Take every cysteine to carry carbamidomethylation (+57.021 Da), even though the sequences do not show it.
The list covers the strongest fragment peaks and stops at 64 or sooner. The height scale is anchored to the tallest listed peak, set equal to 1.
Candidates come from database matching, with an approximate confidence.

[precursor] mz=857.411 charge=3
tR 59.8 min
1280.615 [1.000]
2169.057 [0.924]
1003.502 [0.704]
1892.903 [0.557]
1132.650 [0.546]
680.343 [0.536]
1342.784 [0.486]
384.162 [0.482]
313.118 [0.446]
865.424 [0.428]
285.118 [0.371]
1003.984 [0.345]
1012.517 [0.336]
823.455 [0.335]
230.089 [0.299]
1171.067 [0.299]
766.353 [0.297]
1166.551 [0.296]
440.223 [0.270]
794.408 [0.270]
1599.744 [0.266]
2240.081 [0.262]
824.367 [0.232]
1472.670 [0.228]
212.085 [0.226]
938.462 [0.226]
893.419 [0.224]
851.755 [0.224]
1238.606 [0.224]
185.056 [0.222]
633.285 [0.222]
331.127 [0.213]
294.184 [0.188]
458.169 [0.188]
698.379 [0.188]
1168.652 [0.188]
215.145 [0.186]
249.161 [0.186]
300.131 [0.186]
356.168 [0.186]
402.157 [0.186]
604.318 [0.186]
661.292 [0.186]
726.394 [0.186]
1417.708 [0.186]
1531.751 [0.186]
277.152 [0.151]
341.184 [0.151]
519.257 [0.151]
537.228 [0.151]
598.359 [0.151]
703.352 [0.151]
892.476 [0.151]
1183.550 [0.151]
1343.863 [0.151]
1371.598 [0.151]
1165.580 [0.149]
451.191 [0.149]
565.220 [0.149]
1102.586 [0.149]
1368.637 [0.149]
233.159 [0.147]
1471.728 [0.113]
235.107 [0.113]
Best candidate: DNTAYLYVVNHPNMDSTVEIFK
Est. probability: 0.99
Next best: nothing close
Chemical formula: C115H172N28O37S
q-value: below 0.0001
Observed mass: 2569.211 Da
Residues the ladder does not order: D1-N2, N10-H11, N13-D15, S16-I20, F21-K22
Fragment matches: 235.107 int. AY; 277.152 y2-NH3; 294.184 y2; 313.118 b3-H2O; 331.127 b3; 402.157 b4; 458.169 int. PNMD; 537.228 a5; 565.220 b5; 661.292 b6-NH3; 766.353 y13++; 823.455 y7; 865.424 y15++; 938.462 y16-NH3++; 1003.502 y17++; 1166.551 y10-NH3; 1171.067 y20++; 1183.550 y10; 1280.615 y11; 1531.751 y13; 1892.903 y16; 2169.057 y18; 2240.081 y19

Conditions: Enzyme: trypsin.